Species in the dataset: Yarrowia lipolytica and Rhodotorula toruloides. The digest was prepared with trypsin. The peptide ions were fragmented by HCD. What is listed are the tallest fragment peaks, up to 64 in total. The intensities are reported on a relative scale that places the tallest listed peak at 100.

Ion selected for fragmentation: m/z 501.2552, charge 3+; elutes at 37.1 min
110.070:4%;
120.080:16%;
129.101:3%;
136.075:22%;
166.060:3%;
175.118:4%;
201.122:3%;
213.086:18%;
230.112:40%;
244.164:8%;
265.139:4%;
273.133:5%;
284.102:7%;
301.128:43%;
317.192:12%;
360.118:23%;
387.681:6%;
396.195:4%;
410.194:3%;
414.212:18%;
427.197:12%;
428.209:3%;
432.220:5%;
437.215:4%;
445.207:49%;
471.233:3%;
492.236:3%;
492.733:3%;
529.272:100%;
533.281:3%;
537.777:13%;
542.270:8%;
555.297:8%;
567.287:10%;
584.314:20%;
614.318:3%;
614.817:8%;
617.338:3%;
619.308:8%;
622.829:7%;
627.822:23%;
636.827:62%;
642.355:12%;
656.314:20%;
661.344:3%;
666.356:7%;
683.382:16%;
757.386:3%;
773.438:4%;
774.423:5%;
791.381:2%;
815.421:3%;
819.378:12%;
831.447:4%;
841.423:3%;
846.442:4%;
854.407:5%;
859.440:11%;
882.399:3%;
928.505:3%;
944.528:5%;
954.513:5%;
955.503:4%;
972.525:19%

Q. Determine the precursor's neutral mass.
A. The expression (m/z − 1.00728) × 3 evaluates to 1500.744 Da.

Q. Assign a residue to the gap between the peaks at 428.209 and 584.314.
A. Delta = 156.105; match: arginine (R) (residue mass 156.101).

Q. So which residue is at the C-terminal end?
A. N, asparagine.

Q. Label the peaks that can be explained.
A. y2 = 230.112 | y4 = 428.209 | y5 = 584.314 | y6 = 683.382 | y7 = 846.442 | b2 = 301.128 | b3 = 414.212 | b4 = 471.233 | b5 = 542.270 | b6 = 656.314 | b7 = 819.378 | b7 2+ = 410.194 | b9 2+ = 537.777 | b11 2+ = 636.827 | y2-NH3 = 213.086 | y5-NH3 = 567.287 | y6-NH3 = 666.356 | b11-H2O 2+ = 627.822 | a2 = 273.133 | a7 = 791.381 | internal-NYVR = 533.281 | immonium H = 110.070 | immonium Y = 136.075

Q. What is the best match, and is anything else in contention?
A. YHLGANYVRPTPN, probability 99%